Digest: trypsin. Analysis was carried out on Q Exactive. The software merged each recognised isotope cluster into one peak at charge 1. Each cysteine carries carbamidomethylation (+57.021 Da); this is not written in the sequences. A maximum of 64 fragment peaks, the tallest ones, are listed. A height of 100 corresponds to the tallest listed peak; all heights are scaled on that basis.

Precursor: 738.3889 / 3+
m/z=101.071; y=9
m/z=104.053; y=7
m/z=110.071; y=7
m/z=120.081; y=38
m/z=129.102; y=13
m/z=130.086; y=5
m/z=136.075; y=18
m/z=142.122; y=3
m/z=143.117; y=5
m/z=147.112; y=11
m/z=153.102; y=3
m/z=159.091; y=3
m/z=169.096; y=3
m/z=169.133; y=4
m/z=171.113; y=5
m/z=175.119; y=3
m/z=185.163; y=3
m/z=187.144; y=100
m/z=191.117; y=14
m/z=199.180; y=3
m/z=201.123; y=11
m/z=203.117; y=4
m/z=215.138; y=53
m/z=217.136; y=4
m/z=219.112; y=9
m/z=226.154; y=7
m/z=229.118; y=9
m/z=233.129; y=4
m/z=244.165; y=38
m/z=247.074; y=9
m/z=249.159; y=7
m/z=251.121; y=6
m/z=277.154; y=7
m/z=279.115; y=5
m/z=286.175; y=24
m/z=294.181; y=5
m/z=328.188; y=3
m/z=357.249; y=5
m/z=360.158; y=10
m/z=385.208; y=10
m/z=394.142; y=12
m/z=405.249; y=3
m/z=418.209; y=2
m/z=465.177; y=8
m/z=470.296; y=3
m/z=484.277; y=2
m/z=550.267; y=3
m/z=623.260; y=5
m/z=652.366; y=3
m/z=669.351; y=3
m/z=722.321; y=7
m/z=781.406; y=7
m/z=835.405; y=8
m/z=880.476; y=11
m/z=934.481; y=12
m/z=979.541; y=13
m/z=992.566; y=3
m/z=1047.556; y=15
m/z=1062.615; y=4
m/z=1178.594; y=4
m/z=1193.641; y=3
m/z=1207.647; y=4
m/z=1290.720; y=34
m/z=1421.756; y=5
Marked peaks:
187.144,a2
215.138,b2
244.165,y2
120.081,imm. F
1290.720,y12
286.175,b3
1047.556,y19-H2O 2+
191.117,internal AF-CO
129.102,y1-H2O
394.142,internal FMD
147.112,y1
201.123,internal DI-CO
360.158,internal MDI
219.112,internal AF
229.118,internal DI
247.074,internal MD
465.177,internal AFMD
104.053,imm. M
226.154,y2-H2O
110.071,imm. H
251.121,internal FM-CO
1421.756,y13
357.249,y3
623.260,internal PMAEGH
279.115,internal FM
130.086,y1-NH3
Possible identities:
  TLAFMDIMPMAEGHVLVIPK [90%]
PTMs: none; Molecular formula: C101H165N23O26S3; Calculated monoisotopic mass: 2212.1458 Da; Mass error: -0.4 ppm; Intensity explained: 70%